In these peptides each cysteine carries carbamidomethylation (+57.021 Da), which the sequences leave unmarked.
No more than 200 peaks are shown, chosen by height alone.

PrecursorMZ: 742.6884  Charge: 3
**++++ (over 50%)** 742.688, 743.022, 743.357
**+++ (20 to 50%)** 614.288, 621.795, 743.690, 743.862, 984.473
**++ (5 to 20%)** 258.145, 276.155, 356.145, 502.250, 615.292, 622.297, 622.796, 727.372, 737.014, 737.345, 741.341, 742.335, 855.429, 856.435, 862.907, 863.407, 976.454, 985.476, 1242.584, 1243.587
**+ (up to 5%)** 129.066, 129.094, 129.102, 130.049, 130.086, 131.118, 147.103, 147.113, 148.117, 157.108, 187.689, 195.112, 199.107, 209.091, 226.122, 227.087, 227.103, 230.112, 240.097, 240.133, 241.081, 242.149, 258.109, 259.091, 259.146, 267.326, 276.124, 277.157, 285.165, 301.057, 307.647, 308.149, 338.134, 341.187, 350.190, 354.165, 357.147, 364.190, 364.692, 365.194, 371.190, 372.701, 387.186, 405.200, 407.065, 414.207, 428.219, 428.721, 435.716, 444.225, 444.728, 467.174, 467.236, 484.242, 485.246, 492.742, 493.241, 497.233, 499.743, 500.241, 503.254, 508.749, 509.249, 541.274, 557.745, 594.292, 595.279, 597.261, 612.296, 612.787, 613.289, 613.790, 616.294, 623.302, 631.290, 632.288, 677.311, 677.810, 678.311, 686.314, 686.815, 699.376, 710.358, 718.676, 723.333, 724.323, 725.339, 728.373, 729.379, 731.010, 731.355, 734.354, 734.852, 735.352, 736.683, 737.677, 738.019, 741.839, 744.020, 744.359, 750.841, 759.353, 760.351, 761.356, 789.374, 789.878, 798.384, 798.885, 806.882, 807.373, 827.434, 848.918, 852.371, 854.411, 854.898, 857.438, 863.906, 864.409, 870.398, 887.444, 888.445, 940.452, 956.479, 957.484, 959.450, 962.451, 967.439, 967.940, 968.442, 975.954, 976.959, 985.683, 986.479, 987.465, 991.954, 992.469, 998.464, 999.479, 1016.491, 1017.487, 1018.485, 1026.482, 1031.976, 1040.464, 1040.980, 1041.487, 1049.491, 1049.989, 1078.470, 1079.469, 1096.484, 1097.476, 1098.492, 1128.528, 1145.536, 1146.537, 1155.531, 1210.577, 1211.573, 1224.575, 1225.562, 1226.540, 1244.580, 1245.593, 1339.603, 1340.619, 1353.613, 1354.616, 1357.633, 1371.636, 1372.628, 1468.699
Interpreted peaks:
ion	m/z
y1	147.11
y2	276.16
y3	405.20
y4	502.25
y5	631.29
y6	759.35
y7	887.44
y7(2+)	444.23
y8	1016.49
y8(2+)	508.75
y9	1145.54
y10	1242.58
y10(2+)	621.80
y11	1371.64
y11(2+)	686.31
y13(2+)	806.88
b2	285.17
b3	414.21
b5	614.29
b5(2+)	307.65
b6	727.37
b6(2+)	364.19
b7	855.43
b7(2+)	428.22
b8	984.47
b8(2+)	492.74
b9(2+)	541.27
b10	1210.58
b11	1339.60
b12(2+)	734.35
b13(2+)	798.38
b14(2+)	862.91
b16(2+)	975.95
b17(2+)	1040.46
y1-18	129.10
y1-17	130.09
y2-18	258.15
y3-18	387.19
y4-18	484.24
y5-18	613.29
y7-17(2+)	435.72
y8-18	998.46
y8-18(2+)	499.74
y10-18	1224.58
y10-17	1225.56
y10-18(2+)	612.79
y11-18	1353.61
y11-18(2+)	677.31
y16-18(2+)	962.45
y17-18(2+)	1026.48
b4-18	467.24
b5-17	597.26
b8-17	967.44
b13-18(2+)	789.37
a6	699.38
a7	827.43
a8	956.48
p-18(3+)	736.68
p-17(3+)	737.01
p(3+)	742.69
internal-EP-28	199.11
internal-EP-18	209.09
internal-EP	227.10
internal-QE-28	230.11
internal-QE-18	240.10
internal-EE-18	241.08
internal-LQ	242.15
internal-QE	258.11
internal-EE	259.09
internal-EPE-18	338.13
internal-EPE	356.15
internal-ELQ	371.19
internal-PEEKQ	612.30
internal-PEEKQE	741.34
y1 13C	148.12
y2-18 13C	259.15
y2 13C	277.16
b5(2+) 13C	308.15
internal-EPE 13C	357.15
b6(2+) 13C	364.69
b6(2+) 13C2	365.19
b7(2+) 13C	428.72
y7(2+) 13C	444.73
y4-18 13C	485.25
b8(2+) 13C	493.24
y8-18(2+) 13C	500.24
y4 13C	503.25
y8(2+) 13C	509.25
b5 13C	615.29
b5 13C2	616.29
y10(2+) 13C	622.30
y10(2+) 13C2	622.80
y10(2+) 13C3	623.30
y5 13C	632.29
y11-18(2+) 13C	677.81
y11-18(2+) 13C2	678.31
y11(2+) 13C	686.82
b6 13C	728.37
b6 13C2	729.38
p-17(3+) 13C	737.35
p-17(3+) 13C2	737.68
p(3+) 13C	743.02
p(3+) 13C2	743.36
p(3+) 13C3	743.69
y6 13C	760.35
y6 13C2	761.36
b13-18(2+) 13C	789.88
b13(2+) 13C	798.89
b7 13C	856.44
b7 13C2	857.44
b14(2+) 13C	863.41
b14(2+) 13C2	863.91
b14(2+) 13C3	864.41
y7 13C	888.45
a8 13C	957.48
b8-17 13C	968.44
b16(2+) 13C	976.45
b16(2+) 13C2	976.96
b8 13C	985.48
b8 13C2	986.48
y8 13C	1017.49
y8 13C2	1018.49
y9 13C	1146.54
b10 13C	1211.57
y10 13C	1243.59
y10 13C2	1244.58
y10 13C3	1245.59
y11-18 13C	1354.62
y11 13C	1372.63
Best hit: RQEAELQEPEEKQEPEEK
Match probability: 99%
Alternatives: none
Modifications: none
Molecular formula: C92H148N26O38
Mass error: -0.6 ppm
Residues whose order the peaks leave open: R1-Q2, A4-E5

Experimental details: Source species: Homo sapiens. Peptides were generated by digestion with trypsin. The peptide ions were fragmented by HCD.